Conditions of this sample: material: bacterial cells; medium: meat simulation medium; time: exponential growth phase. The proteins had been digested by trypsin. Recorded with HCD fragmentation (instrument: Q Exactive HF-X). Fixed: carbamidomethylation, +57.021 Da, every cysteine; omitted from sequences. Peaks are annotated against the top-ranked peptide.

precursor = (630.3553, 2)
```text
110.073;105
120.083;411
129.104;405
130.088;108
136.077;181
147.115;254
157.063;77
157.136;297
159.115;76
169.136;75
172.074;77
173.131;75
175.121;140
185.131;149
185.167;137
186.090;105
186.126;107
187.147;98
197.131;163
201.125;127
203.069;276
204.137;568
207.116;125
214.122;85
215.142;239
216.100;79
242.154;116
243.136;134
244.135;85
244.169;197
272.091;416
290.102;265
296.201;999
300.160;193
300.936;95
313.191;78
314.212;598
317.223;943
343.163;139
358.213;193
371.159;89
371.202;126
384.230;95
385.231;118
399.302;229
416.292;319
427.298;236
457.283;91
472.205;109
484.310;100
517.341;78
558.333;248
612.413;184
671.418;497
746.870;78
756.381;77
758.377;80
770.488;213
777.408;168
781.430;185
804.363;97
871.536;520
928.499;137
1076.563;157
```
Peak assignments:
| m/z | ion |
|---|---|
| 147.115 | y1 |
| 244.169 | y2 |
| 358.213 | y3 |
| 457.283 | y4 |
| 558.333 | y5 |
| 671.418 | y6 |
| 770.488 | y7 |
| 871.536 | y8 |
| 203.069 | b2 |
| 290.102 | b3 |
| 129.104 | y1-H2O |
| 130.088 | y1-NH3 |
| 272.091 | b3-H2O |
| 371.159 | b4-H2O |
| 472.205 | b5-H2O |
| 296.201 | TVL-H2O internal |
| 314.212 | TVL internal |
Possible sequences:
1. SDSVTVLTVNPK, probability 0.99
PTMs: none; Calculated mass: 1258.6769 Da; Explained intensity: 41%; Bonds covered: 10 of 11; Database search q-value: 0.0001; From protein: LCP family protein (RAK27_09135, A0AAW9K2X6); Protein positions: 82-93; Organism: Carnobacterium maltaromaticum; Observed mass: 1258.696 Da